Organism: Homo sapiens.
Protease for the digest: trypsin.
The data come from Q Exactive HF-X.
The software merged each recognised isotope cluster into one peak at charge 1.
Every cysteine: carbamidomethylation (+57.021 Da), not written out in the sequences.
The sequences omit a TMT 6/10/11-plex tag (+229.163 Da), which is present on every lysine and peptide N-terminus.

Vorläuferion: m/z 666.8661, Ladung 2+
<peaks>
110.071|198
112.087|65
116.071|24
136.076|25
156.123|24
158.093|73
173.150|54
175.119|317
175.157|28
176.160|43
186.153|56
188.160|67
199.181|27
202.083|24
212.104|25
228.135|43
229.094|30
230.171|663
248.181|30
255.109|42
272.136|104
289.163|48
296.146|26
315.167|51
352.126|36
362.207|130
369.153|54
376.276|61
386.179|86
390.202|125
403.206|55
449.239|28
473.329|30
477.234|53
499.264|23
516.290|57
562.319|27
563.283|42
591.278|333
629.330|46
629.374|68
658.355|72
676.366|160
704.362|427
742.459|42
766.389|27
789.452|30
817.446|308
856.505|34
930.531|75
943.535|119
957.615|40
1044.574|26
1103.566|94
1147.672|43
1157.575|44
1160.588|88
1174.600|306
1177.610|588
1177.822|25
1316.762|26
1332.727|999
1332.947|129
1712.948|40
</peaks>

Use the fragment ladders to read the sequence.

With m/z 666.8661 and charge 2+, the precursor has a neutral mass of 1331.718 Da.

The y-ion series, read from the C-terminus, with a start of 19.018 (water plus a proton):
y1 175.119: +156.101 = R
y2 289.163: +114.044 = N
y3 403.206: +114.043 = N
y4 516.290: +113.084 = L/I
y5 629.374: +113.084 = L/I
y6 742.459: +113.085 = L/I
y7 856.505: +114.046 = N
y8 943.535: +87.030 = S
From the final y ion to the full peptide (MH+): 389.19 = C(+57.02) with the terminal +229.16

In the b series, reading runs from the N-terminus and begins at a proton (1.007):
b1 390.202: +389.195 = C(+57.02) with the terminal +229.16
b2 477.234: +87.032 = S
b3 591.278: +114.044 = N
b4 704.362: +113.084 = L/I
b5 817.446: +113.084 = L/I
b6 930.531: +113.085 = L/I
b7 1044.574: +114.043 = N
Subtracting water and the last b ion from MH+: 270.14 = a gap (could be N + R, in either order)

The matching peptide is CSNILLNNR; 1331.718 Da is its calculated mass. The mass differences alone cannot distinguish L from I.

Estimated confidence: high, 99%
Ion assignments:
- precursor, 1332.727
- tag ion, 230.171
- b4, 704.362
- b3, 591.278
- y1, 175.119
- b5, 817.446
- a4, 676.366
- a1, 362.207
- b1, 390.202
- y8, 943.535
- y2-17, 272.136
- y3-17, 386.179
- b6, 930.531
- y1-17, 158.093
- precursor-17^2+, 658.355
- y5, 629.374
- immonium R-17, 112.087
- y4, 516.290
- y3, 403.206
- b2, 477.234
- internal SNI, 315.167
- y2, 289.163
- a3, 563.283
- y6, 742.459
- y7, 856.505
- a5, 789.452
- a2, 449.239
- b7, 1044.574
- y4-17, 499.264